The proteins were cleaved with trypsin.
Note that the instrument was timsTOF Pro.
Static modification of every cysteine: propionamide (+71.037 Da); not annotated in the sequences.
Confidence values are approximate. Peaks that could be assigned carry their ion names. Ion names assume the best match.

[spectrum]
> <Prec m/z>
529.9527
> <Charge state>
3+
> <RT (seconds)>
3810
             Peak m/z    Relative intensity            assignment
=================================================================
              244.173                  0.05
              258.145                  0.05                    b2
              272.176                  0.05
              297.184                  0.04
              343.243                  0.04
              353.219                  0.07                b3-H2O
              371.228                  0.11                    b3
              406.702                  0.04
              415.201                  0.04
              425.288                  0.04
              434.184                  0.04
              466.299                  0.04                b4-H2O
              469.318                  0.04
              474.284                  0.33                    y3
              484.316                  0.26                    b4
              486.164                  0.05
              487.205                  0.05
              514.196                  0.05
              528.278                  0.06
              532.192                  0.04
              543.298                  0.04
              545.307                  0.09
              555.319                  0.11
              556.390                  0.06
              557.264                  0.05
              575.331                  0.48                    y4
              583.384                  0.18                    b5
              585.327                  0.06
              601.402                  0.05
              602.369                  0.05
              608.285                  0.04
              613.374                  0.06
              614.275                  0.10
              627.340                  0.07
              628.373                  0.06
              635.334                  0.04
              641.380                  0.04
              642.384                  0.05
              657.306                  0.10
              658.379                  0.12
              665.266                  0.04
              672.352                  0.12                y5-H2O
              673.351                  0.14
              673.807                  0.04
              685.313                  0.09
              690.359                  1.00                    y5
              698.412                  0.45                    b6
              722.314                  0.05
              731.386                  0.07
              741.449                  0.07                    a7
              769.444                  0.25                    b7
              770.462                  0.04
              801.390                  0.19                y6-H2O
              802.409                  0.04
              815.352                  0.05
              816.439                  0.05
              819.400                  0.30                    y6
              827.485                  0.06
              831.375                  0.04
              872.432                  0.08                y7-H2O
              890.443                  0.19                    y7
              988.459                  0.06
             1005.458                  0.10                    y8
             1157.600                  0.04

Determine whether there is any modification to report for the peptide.
The answer is no.

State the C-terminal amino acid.
Residue: arginine (R).

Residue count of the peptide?
13 residues in total.

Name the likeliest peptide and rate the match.
- KELIVDAEDTWIR (99%)

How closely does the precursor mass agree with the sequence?
By calculation the m/z is 529.9508, which means an error of +3.7 ppm.